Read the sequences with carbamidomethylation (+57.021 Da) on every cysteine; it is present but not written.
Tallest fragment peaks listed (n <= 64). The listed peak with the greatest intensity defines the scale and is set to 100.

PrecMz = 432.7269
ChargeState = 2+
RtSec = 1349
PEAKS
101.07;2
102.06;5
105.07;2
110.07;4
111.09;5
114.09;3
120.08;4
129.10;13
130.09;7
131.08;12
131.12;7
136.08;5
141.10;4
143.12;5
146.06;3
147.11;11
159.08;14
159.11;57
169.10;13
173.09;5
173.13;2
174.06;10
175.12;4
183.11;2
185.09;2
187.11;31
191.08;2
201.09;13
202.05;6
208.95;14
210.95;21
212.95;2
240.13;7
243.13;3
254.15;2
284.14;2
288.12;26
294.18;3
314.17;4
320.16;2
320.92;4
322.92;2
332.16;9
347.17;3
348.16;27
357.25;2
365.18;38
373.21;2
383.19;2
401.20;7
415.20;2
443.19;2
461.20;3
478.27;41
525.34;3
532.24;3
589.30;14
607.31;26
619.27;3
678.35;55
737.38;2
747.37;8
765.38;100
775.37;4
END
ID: VSAEIW[Dioxidation]K (prob. 0.45) or VSAELW[Dioxidation]K (prob. 0.45)
The I/L forms fit the peaks equally well.
Interpreted peaks under the best match:
y6: 765.38
a2: 159.11
y5: 678.35
y3: 478.27
y2: 365.18
b2: 187.11
y2-NH3: 348.16
internal SAE: 288.12
y4: 607.31
internal SA: 159.08
y4-H2O: 589.30
b2-H2O: 169.10
y1-H2O: 129.10
internal AE: 201.09
internal SA-CO: 131.08
y1: 147.11
internal IW[Dioxidation]: 332.16
y6-H2O: 747.37
internal SAEI: 401.20
y1-NH3: 130.09
b3-H2O: 240.13
internal AE-CO: 173.09
Imm-E: 102.06
internal AEI: 314.17
internal AEIW[Dioxidation]: 532.24
internal EIW[Dioxidation]: 461.20
internal EI: 243.13
y2-H2O: 347.17
y6^2: 383.19
internal EIW[Dioxidation]-H2O: 443.19

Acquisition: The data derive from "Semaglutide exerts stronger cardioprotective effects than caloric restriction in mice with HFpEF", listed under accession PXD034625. Sample origin: Mus musculus. Aged female mice were fed a high-fat diet with angiotensin II infusion to model HFpEF, then treated with semaglutide, vehicle or pair feeding, and compared with chow controls. Left ventricle and plasma proteomes were measured. Conditions of this sample: material: blood plasma. The digesting enzyme was trypsin. These are HCD spectra.